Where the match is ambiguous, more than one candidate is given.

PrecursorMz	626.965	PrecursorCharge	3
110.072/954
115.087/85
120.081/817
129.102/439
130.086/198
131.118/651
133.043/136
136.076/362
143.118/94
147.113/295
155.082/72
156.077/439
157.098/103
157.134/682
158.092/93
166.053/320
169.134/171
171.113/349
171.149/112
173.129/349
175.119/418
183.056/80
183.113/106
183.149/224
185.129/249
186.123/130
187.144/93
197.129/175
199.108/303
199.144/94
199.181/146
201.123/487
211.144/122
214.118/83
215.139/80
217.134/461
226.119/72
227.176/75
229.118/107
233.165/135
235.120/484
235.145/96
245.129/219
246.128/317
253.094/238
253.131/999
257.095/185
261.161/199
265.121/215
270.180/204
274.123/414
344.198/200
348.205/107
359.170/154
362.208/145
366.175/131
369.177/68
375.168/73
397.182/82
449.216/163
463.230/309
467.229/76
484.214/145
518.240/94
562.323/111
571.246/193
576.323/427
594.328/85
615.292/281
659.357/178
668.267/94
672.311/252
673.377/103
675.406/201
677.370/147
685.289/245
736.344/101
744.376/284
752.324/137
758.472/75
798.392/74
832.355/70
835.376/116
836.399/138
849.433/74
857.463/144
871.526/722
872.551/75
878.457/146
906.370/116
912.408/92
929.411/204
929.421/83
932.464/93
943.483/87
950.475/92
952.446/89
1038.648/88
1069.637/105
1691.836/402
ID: LC(+57.02)PIHDLTPFNSSGSPH [0.99]
Theoretical neutral mass: 1877.8730 Da | Share of listed intensity explained: 31% | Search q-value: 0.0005 | Observed mass: 1877.873 Da | Termini: one end was not made by the enzyme | Order not fixed by the main ion series: L1-C2, P3-D6, G14-S15
Identified fragments: 110.072 [imm(H)], 120.081 [imm(F)], 133.043 [imm(C(cam))], 156.077 [y1], 235.120 [y2-H2O], 246.128 [a2], 253.131 [y2], 274.123 [b2], 348.205 [internal PIH], 359.170 [internal PFN], 366.175 [internal IHD], 397.182 [y4], 463.230 [internal PIHD], 484.214 [y5], 571.246 [y6], 668.267 [y7-NH3], 685.289 [y7], 736.344 [b6], 832.355 [y8], 849.433 [b7], 929.411 [y9], 932.464 [b8-H2O], 950.475 [b8]

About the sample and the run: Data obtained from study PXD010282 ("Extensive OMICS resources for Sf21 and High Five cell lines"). Species in the dataset: Spodoptera frugiperda and Trichoplusia ni. Recorded for this sample: strain: Sf21; material: cells; extract: tryptic peptides, high pH reversed-phase prefractionated; method: MaxQuant Andromeda peak list, HCD FTMS. Enzymatic digestion was performed using trypsin. Multiply charged fragments may be listed at their singly charged m/z, since the data were charge-deconvoluted.